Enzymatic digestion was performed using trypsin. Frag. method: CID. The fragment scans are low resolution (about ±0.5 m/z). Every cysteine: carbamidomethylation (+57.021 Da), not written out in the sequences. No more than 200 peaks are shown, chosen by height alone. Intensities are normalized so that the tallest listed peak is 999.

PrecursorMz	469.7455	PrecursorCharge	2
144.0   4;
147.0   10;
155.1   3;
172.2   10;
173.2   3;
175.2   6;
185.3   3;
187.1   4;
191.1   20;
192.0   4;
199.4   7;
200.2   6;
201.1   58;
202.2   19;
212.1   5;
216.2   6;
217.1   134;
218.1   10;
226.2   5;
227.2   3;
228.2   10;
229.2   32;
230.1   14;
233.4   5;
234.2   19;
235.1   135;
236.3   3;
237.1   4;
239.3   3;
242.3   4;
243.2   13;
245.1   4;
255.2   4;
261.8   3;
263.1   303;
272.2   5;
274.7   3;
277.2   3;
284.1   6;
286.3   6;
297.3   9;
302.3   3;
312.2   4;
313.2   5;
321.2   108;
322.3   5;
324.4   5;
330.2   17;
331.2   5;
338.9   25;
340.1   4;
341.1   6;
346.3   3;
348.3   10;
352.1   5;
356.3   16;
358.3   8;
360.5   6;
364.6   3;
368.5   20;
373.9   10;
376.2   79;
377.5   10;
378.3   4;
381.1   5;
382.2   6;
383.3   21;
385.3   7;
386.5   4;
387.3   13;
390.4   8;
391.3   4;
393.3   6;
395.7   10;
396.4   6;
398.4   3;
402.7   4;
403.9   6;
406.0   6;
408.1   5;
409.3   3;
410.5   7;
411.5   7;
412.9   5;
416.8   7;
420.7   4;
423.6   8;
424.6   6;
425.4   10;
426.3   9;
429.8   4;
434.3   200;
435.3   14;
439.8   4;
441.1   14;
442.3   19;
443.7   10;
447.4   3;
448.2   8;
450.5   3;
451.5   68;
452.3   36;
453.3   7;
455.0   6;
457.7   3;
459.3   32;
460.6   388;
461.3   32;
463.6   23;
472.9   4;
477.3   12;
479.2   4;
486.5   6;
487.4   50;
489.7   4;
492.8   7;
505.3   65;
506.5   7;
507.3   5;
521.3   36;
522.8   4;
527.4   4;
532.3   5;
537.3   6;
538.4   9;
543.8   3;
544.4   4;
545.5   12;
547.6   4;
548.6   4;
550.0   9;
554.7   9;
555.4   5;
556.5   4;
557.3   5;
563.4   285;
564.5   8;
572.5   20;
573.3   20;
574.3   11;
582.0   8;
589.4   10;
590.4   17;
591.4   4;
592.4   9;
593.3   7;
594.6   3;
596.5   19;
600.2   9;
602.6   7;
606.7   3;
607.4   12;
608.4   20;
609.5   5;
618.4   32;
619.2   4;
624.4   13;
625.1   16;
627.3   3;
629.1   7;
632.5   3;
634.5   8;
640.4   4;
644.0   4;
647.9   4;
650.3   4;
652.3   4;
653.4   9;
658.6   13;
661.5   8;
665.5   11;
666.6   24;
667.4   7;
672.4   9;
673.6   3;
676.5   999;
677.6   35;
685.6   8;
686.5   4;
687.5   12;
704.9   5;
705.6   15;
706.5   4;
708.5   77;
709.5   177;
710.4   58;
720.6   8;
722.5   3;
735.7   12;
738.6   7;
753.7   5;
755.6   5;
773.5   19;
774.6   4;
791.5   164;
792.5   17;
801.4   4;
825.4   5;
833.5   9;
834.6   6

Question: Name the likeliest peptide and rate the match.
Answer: FDLELSSK
Chance of being right: 0.99
Other candidates: none in contention

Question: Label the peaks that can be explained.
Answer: 217.1 y2-17, 235.1 a2, 263.1 b2, 321.2 y3, 338.9 y6^2, 376.2 b3, 434.3 y4, 435.3 y4 isotope, 460.6 precursor-18^2, 487.4 b4-18, 505.3 b4, 563.4 y5, 564.5 y5 isotope, 618.4 b5, 676.5 y6, 677.6 y6 isotope, 791.5 y7, 792.5 y7 isotope